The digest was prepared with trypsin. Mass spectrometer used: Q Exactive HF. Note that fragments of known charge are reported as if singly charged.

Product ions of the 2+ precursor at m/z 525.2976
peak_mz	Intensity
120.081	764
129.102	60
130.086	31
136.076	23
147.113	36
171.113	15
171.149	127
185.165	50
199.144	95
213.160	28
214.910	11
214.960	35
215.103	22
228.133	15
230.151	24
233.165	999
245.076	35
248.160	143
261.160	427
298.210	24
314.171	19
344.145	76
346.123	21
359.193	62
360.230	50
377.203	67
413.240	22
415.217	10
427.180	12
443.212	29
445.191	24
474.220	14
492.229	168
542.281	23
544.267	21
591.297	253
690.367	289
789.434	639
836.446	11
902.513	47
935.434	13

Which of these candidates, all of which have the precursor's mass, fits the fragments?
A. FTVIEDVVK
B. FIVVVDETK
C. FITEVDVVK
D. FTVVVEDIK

(B)
Matched b and y ions by option: 2 for A, 10 for B, 4 for C and 2 for D.

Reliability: 0.99
Peak labels: {"imm. F": 120.081, "y1-H2O": 129.102, "y1-NH3": 130.086, "y1": 147.113, "internal VV-CO": 171.149, "internal IV-CO": 185.165, "internal VV": 199.144, "internal IV": 213.160, "internal VD": 215.103, "y2-H2O": 230.151, "a2": 233.165, "internal DE": 245.076, "y2": 248.160, "b2": 261.160, "internal VVV": 298.210, "internal VVD": 314.171, "internal VDE": 344.145, "internal DET": 346.123, "y3-H2O": 359.193, "b3": 360.230, "y3": 377.203, "internal VVVD": 413.240, "internal VVDE": 443.212, "internal VDET": 445.191, "y4-H2O": 474.220, "y4": 492.229, "y5": 591.297, "y6": 690.367, "y7": 789.434, "y8": 902.513}